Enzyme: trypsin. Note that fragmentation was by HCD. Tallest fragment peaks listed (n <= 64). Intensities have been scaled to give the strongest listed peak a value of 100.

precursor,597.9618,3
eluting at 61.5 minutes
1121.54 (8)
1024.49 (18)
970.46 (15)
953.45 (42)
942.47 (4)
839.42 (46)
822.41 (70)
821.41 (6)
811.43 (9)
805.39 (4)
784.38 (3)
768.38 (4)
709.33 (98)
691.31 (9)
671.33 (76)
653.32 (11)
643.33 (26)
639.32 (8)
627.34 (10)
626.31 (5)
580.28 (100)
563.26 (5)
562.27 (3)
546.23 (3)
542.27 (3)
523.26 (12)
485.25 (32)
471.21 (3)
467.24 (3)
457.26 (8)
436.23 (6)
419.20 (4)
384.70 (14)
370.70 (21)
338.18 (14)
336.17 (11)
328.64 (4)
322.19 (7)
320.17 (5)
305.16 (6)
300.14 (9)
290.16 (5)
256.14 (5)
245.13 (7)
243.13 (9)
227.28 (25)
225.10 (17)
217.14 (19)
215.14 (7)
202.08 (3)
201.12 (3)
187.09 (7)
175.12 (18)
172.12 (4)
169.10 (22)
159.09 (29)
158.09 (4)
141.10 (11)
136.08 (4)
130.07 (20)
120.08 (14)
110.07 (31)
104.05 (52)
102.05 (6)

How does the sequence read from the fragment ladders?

The precursor's neutral mass is 1790.864 Da, given m/z 597.9618 and charge 3+.

y series read C-terminus first; origin at water plus a proton (19.018):
y1 175.12: +156.10 = R
y2 322.19: +147.07 = F
y3 436.23: +114.04 = N
y4 523.26: +87.03 = S
y5 580.28: +57.02 = G
y6 709.33: +129.05 = E
y7 822.41: +113.08 = L/I
y8 953.45: +131.04 = M
y9 1024.49: +71.04 = A
y10 1121.54: +97.05 = P
Whole peptide (MH+) minus the last y ion: 670.33 = an unassigned stretch

From the N-terminus, the b series, with one proton (1.007) as its origin:
b2 225.10: +224.09 = possibly H + S
b3 338.18: +113.08 = L/I
b4 485.25: +147.07 = F
b5 671.33: +186.08 = W
b6 768.38: +97.05 = P
b7 839.42: +71.04 = A
b8 970.46: +131.04 = M

The steps fix {224.09}LFWPAMLEGSNFR, where a mass stands for residues that they leave open. L = Leu or Ile.

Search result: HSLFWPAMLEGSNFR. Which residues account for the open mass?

224.09 = HS (calculated 224.091)
Total: 1790.856 Da calculated, 1790.864 Da from the precursor.

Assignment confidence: near certain, 99%
Fragment ions:
580.28  y5
709.33  y6
671.33  b5
822.41  y7
104.05  imm(M)
839.42  b7
953.45  y8
485.25  b4
110.07  imm(H)
159.09  imm(W)
643.33  a5
169.10  internal PA
217.14  internal ML-CO
1024.49  y9
175.12  y1
225.10  b2
970.46  b8
120.08  imm(F)
338.18  b3
384.70  b6^2
523.26  y4
141.10  internal PA-CO
336.17  b5^2
653.32  b5-H2O
300.14  internal PAM
691.31  y6-H2O
243.13  internal LE
811.43  a7
457.26  a4
1121.54  y10
245.13  internal ML
215.14  internal LE-CO
322.19  y2
305.16  y2-NH3
821.41  b7-H2O
436.23  y3
102.05  imm(E)
563.26  y5-NH3
320.17  b3-H2O
419.20  y3-NH3
942.47  a8
768.38  b6
158.09  y1-NH3
201.12  internal SL
467.24  b4-H2O
784.38  y13^2
562.27  y5-H2O
542.27  internal PAMLE
202.08  internal SN